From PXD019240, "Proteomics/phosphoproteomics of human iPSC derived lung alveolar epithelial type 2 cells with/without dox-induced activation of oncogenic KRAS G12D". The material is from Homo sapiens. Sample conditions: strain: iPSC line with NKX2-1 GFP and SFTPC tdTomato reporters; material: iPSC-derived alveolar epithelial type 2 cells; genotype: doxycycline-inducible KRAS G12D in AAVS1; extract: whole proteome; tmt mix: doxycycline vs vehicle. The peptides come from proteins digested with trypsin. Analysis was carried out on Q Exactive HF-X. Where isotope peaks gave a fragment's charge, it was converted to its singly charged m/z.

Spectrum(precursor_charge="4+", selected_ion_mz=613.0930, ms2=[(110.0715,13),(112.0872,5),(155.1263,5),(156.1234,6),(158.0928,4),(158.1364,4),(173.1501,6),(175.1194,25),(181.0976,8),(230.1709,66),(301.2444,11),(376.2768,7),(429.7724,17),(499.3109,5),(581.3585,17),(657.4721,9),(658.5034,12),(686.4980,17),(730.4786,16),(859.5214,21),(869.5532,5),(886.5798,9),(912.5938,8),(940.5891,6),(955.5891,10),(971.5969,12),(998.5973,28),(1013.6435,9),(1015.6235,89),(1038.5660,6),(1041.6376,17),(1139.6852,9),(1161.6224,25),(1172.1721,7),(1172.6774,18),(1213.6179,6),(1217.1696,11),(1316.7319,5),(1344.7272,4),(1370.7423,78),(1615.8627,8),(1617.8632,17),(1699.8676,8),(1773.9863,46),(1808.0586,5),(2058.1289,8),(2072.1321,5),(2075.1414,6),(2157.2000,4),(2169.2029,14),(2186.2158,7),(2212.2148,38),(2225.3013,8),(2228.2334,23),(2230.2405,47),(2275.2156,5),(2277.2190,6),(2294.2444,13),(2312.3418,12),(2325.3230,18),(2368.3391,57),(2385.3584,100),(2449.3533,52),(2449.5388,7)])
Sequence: [TMT6plex]-VK[TMT6plex]PEEMM[Oxidation]DERPK[TMT6plex]TR - more likely than not; or [TMT6plex]-VK[TMT6plex]PEEM[Oxidation]MDERPK[TMT6plex]TR - less likely
Same sequence; the site is what is uncertain.
Protein match: Apoptotic chromatin condensation inducer in the nucleus (ACIN1, Q9UKV3)
Matched peaks, taking the likeliest candidate:
112.0872: immonium R-NH3
158.0928: y1-NH3
175.1194: y1
230.1709: cleaved tag
301.2444: a1
499.3109: y6-H2O++
658.5034: a2
686.4980: b2
730.4786: y4
869.5532: y5-NH3
886.5798: y5
912.5938: b4
998.5973: y6-NH3
1013.6435: a5
1015.6235: y6
1041.6376: b5
1172.6774: b6
1344.7272: y9-CH4SO
1370.7423: b8-CH4SO
1699.8676: y12-CH4SO
2449.3533: prec